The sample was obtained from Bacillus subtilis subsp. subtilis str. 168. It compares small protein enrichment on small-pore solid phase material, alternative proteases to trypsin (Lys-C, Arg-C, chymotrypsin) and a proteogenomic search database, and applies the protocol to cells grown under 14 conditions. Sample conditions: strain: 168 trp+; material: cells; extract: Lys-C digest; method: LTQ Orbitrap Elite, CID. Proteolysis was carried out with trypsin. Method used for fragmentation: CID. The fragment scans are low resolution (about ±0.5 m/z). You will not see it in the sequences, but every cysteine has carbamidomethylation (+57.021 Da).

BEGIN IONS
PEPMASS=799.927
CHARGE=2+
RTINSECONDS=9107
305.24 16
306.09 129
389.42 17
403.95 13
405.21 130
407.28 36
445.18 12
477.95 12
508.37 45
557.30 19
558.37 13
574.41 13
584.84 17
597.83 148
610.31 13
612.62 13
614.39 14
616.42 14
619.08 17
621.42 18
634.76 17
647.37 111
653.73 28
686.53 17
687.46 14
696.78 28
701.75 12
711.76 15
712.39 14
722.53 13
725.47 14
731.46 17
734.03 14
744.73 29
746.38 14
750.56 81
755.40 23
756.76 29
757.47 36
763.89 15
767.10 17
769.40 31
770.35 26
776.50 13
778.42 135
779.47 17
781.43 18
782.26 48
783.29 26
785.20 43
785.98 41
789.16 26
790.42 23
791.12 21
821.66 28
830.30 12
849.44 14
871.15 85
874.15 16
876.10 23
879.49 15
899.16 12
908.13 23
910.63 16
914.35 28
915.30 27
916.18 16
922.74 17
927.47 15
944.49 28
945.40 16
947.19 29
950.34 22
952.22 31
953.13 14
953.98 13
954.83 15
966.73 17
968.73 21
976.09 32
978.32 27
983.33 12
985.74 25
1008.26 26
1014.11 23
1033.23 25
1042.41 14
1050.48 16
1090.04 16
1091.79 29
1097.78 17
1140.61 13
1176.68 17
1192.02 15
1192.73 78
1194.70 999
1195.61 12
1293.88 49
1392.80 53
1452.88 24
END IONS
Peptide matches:
1) [Carbamyl]-YVVPEFAEITFLK - 0.90
Elemental formula: C78H115N15O21
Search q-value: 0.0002
Taxon: Bacillus subtilis
Measured neutral mass: 1597.839 Da
Order not shown by the fragments: P4-E5, F11-L12
Interpreted peaks: 407.28 y(3), 508.37 y(4), 750.56 y(6), 968.73 y(8), 1194.70 y(10), 597.83 y(10)++, 1293.88 y(11), 647.37 y(11)++, 1392.80 y(12), 306.09 b(2), 405.21 b(3), 778.42 b(6), 978.32 b(8), 1091.79 b(9), 1192.73 b(10), 1452.88 b(12), 791.12 precursor-H2O++, 779.47 b(6) iso1, 1195.61 y(10) iso1